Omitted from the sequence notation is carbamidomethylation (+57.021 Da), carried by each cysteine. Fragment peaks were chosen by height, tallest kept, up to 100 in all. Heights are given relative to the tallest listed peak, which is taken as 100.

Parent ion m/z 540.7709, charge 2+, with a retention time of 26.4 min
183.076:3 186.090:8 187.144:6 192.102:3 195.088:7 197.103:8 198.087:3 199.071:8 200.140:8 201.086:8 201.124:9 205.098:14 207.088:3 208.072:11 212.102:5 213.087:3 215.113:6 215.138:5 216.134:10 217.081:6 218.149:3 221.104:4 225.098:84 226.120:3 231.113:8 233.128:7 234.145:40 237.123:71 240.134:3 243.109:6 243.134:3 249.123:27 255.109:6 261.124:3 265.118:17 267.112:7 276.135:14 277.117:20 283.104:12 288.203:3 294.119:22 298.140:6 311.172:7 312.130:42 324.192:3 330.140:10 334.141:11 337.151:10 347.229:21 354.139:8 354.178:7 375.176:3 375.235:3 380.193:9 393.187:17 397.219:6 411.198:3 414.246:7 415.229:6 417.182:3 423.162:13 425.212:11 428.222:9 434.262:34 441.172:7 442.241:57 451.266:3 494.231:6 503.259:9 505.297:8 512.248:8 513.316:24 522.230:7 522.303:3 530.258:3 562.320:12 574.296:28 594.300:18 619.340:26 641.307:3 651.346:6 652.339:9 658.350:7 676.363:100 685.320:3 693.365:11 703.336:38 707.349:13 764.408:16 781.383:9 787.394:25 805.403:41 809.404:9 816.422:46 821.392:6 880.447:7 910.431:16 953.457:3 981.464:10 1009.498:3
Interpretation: AGFEGGGASLSK
Match confidence: 99%
Alternatives: n/a
Molecular formula: C46H73N13O17
Bonds covered: 9 of 11
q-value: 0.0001
Neutral mass: 1079.527 Da
What each peak is: [(234.145, "y2"), (347.229, "y3"), (434.262, "y4"), (505.297, "y5"), (562.320, "y6"), (619.340, "y7"), (676.363, "y8"), (805.403, "y9"), (1009.498, "y11"), (276.135, "b3"), (216.134, "y2-H2O"), (658.350, "y8-H2O"), (787.394, "y9-H2O"), (243.109, "int(GGGA)"), (334.141, "int(GFE)")]

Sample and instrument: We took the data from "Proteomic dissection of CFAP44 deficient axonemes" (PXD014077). Organism of origin: Leishmania mexicana MHOM/GT/2001/U1103. Promastigotes extracted with 1% octylglucoside, then 1M NaCl; flagellar skeletons purified by sucrose gradient centrifugation; FASP tryptic digestion; LC-MS/MS on Q Exactive; label-free quantitation (SINQ). Experimental condition: strain: MHOM/GT/2001/U1103 Cas9 T7; material: flagellar skeletons (axonemes) of promastigotes; genotype: parental (Cas9 T7); extract: detergent- and salt-insoluble flagellar skeleton fraction. Protease used: trypsin. Recorded with HCD fragmentation (instrument: Q Exactive).